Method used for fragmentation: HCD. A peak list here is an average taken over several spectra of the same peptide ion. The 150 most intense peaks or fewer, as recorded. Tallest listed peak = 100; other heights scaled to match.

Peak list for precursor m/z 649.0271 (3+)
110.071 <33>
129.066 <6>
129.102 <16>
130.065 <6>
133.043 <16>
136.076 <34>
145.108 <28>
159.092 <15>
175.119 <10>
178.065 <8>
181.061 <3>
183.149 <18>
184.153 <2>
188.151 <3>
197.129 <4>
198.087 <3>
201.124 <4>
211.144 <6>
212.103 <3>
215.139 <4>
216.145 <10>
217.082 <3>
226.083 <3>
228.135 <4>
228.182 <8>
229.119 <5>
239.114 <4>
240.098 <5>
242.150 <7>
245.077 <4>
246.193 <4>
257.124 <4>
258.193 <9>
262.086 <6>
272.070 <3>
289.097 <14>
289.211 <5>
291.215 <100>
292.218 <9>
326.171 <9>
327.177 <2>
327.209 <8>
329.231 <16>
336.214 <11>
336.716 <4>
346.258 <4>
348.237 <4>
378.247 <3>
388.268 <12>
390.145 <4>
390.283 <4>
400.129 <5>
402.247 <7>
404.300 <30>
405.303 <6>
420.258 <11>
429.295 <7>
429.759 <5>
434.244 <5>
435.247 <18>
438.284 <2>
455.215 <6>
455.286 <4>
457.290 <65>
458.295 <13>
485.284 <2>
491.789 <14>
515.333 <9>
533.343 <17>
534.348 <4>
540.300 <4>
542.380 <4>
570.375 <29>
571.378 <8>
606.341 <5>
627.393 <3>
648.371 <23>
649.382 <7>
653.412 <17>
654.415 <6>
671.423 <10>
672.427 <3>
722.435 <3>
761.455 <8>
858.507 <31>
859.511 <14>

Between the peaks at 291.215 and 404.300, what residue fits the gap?
With a residue mass of 113.084, leucine or isoleucine (L/I) matches the gap of 113.085.

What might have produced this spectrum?
[iTRAQ4plex]-AIQITC[Carbamidomethyl]QQPLDELK[iTRAQ4plex]
Conf.: high, 99%

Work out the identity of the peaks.
imm. C(cam) at 133.043; intact tag at 145.108; int. PL-CO at 183.149; int. PL-CO isotope at 184.153; a1 at 188.151; int. IT-H2O at 197.129; int. LD-CO at 201.124; int. PL at 211.144; int. IT at 215.139; b1 at 216.145; int. DE-CO at 217.082; int. LD at 229.119; int. IQ at 242.150; int. DE at 245.077; int. QQ at 257.124; int. TC[Carbamidomethyl] at 262.086; int. C[Carbamidomethyl]Q at 289.097; y1 at 291.215; y1 isotope at 292.218; int. PLD at 326.171; int. PLD isotope at 327.177; b2 at 329.231; int. TC[Carbamidomethyl]Q at 390.145; y2 at 404.300; y2 isotope at 405.303; a3 at 429.295; y6 2+ at 429.759; int. PLDE at 455.215; b3 at 457.290; b3 isotope at 458.295; y3-H2O at 515.333; y3 at 533.343; y3 isotope at 534.348; a4 at 542.380; b4 at 570.375; b4 isotope at 571.378; b5-H2O at 653.412; b5-H2O isotope at 654.415; b5 at 671.423; b5 isotope at 672.427; y5 at 761.455; y6 at 858.507; y6 isotope at 859.511

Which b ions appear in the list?
b1, b2, b3, b4 and b5.

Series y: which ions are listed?
y1, y2, y3, y5 and y6.

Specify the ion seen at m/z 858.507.
You are looking at y6 at m/z 858.507, which corresponds to the last 6 residues (PLDELK), charge 1+.